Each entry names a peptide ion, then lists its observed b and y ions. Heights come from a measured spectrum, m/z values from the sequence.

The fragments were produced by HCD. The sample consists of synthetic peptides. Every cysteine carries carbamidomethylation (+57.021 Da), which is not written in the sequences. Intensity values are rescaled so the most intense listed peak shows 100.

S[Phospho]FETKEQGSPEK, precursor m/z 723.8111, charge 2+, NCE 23
147.113	11	y1
315.074	9	b2
373.208	46	y3
444.117	14	b3
460.240	9	y4
502.256	20	y9++
517.262	16	y5
545.164	11	b4
566.778	52	y10++
640.312	100	y11++
645.320	31	y6
774.363	28	y7
802.302	7	b6
902.458	22	y8
930.360	11	b7
1003.505	40	y9
1074.414	15	b9
1300.509	10	b11

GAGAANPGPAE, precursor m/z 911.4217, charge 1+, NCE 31
257.124	2	b4
316.150	19	y3
328.162	1	b5
373.172	11	y4
442.204	1	b6
470.225	100	y5
539.257	2	b7
584.267	8	y6
596.279	3	b8
764.369	1	b10

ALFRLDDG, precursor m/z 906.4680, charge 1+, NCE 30
185.128	6	b2
332.197	6	b3
488.298	17	b4
575.278	4	y5
601.382	3	b5
716.409	45	b6
722.347	2	y6
831.436	100	b7

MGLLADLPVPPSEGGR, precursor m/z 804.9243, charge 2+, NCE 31
175.119	1	y1
189.069	5	b2
289.162	3	y3
302.153	16	b3
415.237	4	b4
418.204	1	y4
486.274	2	b5
601.301	10	b6
602.289	4	y6
699.342	42	y7
714.385	4	b7
798.410	3	y8
895.463	100	y9
910.507	2	b9
1008.547	15	y10
1123.574	15	y11
1194.611	12	y12
1307.695	2	y13

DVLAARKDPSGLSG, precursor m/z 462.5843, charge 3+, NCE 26
163.071	33	y2
215.103	29	b2
276.155	1	y3
328.187	9	b3
399.224	4	b4
435.246	2	b8++
494.265	2	y10++
517.262	3	y6
529.783	15	y11++
555.799	6	b11++
586.325	100	y12++
612.341	18	b12++
626.362	1	b6
655.857	6	b13++
869.484	2	b8

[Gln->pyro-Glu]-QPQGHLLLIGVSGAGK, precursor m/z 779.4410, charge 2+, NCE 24
147.113	10	y1
204.134	33	y2
275.171	10	y3
332.193	23	y4
337.151	8	b3
394.172	2	b4
419.225	57	y5
492.287	2	b9++
518.293	10	y6
520.798	4	b10++
531.231	70	b5
570.332	7	b11++
575.315	100	y7
582.859	17	y12++
611.369	11	y13++
613.848	2	b12++
644.315	70	b6
675.399	20	y14++
688.399	53	y8
757.399	67	b7
801.483	61	y9
870.483	53	b8
914.567	61	y10
983.567	53	b9
1027.651	44	y11
1040.589	12	b10
1139.657	22	b11
1164.710	3	y12
1221.731	5	y13
1226.689	6	b12
1283.711	3	b13
1354.748	12	b14
1411.769	6	b15

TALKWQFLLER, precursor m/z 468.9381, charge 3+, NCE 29
173.092	52	b2
175.119	27	y1
209.126	2	y3++
286.176	2	b3
304.162	20	y2
364.708	1	b6++
414.271	1	b4
417.246	82	y3
496.272	2	y7++
530.330	57	y4
560.319	47	y8++
600.350	5	b5
616.861	42	y9++
652.380	20	y10++
677.398	53	y5
728.409	14	b6
805.457	42	y6
875.477	9	b7
991.536	100	y7
1119.631	4	y8

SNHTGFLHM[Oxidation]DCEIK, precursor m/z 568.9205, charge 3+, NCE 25
147.113	31	y1
202.082	23	b2
260.197	62	y2
339.141	26	b3
406.170	1	y6++
440.189	16	b4
447.714	31	b8++
474.699	32	y7++
497.210	2	b5
521.232	16	b9++
531.241	11	y8++
549.270	16	y4
578.746	16	b10++
604.776	6	y9++
633.286	42	y10++
644.279	11	b6
658.761	9	b11++
664.297	16	y5
683.810	91	y11++
723.282	100	b12++
752.340	77	y12++
757.363	19	b7
779.824	16	b13++
809.361	2	y13++
811.332	36	y6
948.391	11	y7
1265.565	2	y10

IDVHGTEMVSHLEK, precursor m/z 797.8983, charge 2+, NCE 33
147.113	17	y1
229.118	27	b2
276.155	30	y2
328.187	3	b3
389.239	30	y3
465.246	38	b4
522.267	14	b5
526.298	20	y4
603.782	30	b11++
613.330	34	y5
623.315	7	b6
634.309	100	y11++
660.324	13	b12++
683.843	43	y12++
712.399	11	y6
724.846	24	b13++
741.356	13	y13++
752.357	13	b7
843.439	16	y7
883.398	11	b8
972.482	12	y8
982.466	12	b9
1069.498	21	b10
1073.530	22	y9
1130.551	93	y10
1206.557	6	b11
1267.610	13	y11
1319.641	6	b12

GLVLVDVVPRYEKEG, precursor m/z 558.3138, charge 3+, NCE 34
171.113	64	b2
205.082	4	y2
270.181	64	b3
333.177	9	y3
383.265	8	b4
439.722	18	y7++
462.219	1	y4
489.256	11	y8++
538.790	16	y9++
596.304	32	y10++
625.283	1	y5
645.838	41	y11++
702.380	18	y12++
751.914	4	y13++
781.384	3	y6
878.437	100	y7
977.505	33	y8
1076.573	20	y9
1191.600	48	y10
1290.669	12	y11

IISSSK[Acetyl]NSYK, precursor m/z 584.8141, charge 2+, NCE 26
147.113	1	y1
227.175	22	b2
314.207	3	b3
397.208	1	y3
471.730	4	y8++
511.251	2	y4
528.272	3	y9++
681.357	2	y5
768.389	5	y6
855.421	10	y7
942.453	100	y8
1055.537	6	y9